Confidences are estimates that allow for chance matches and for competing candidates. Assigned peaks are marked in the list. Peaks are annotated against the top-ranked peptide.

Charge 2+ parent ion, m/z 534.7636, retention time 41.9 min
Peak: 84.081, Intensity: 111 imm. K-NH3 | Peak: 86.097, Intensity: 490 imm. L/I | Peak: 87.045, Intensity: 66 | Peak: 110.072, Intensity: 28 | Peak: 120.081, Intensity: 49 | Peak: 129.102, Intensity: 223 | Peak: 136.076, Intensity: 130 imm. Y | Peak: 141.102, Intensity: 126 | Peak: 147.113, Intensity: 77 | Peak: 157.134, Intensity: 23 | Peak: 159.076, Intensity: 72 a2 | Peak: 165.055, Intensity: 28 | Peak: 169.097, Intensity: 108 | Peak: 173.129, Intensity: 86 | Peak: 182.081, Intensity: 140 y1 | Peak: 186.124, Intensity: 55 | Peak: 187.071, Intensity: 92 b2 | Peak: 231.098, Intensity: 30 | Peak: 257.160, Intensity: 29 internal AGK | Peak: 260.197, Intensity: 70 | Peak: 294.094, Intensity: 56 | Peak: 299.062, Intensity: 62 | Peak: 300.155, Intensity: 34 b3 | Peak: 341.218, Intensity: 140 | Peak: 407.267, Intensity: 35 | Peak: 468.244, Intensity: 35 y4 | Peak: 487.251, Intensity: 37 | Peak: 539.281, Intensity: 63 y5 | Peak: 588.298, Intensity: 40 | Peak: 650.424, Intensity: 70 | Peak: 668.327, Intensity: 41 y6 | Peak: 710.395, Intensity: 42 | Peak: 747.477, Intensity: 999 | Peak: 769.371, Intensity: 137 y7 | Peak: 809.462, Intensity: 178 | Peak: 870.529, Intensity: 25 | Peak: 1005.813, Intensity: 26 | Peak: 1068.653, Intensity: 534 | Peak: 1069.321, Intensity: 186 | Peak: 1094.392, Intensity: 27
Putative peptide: DAITEAGKTY
Assignment confidence: firm, 99%
Chemical formula: C46H73N11O18 | Monoisotopic mass: 1067.5135 Da | Intensity explained: 29% | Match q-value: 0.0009 | Order not shown by the fragments: D1-A2, G7-T9

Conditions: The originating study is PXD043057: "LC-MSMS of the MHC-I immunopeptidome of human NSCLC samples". Organism(s): Homo sapiens. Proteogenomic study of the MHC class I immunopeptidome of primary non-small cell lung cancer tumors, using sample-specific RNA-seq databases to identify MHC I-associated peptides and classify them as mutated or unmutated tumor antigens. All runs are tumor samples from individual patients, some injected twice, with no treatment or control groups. Data were acquired on peptides that had not been treated with a protease. What were the spectra measured on? orbitrap.